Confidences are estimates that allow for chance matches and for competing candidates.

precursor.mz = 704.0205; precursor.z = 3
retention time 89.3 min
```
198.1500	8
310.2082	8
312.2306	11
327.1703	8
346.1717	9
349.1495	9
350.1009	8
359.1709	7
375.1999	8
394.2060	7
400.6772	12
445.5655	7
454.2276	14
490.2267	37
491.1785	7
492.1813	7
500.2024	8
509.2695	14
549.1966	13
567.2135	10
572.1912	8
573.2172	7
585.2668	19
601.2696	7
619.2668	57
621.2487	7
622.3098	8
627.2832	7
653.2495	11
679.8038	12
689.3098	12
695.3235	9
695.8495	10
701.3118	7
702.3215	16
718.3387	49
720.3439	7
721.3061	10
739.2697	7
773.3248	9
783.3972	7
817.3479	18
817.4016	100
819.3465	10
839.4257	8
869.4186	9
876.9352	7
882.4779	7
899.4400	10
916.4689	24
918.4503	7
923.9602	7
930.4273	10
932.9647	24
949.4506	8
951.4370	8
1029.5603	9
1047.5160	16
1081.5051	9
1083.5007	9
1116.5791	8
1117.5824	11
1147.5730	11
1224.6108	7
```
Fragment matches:
312.2306 → internal LVV
375.1999 → y3
454.2276 → internal PLDQ
490.2267 → y4
619.2668 → y5
701.3118 → y6-NH3
718.3387 → y6
817.4016 → y7
916.4689 → y8
1029.5603 → y9
1081.5051 → b9
Candidates, best first: {"FVPLDQMYSLVVVEDNNK": "fairly high, 90%"}
Chemical formula: C95H148N22O30S | Calculated mass: 2109.0452 Da | Error: -2.6 ppm | Explained intensity: 39% | Cleavages seen: 7 of 17 | Precursor neutral mass: 2109.040 Da

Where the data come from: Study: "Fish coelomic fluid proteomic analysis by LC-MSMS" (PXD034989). For digestion, trypsin was used. Spectrometer: timsTOF Pro.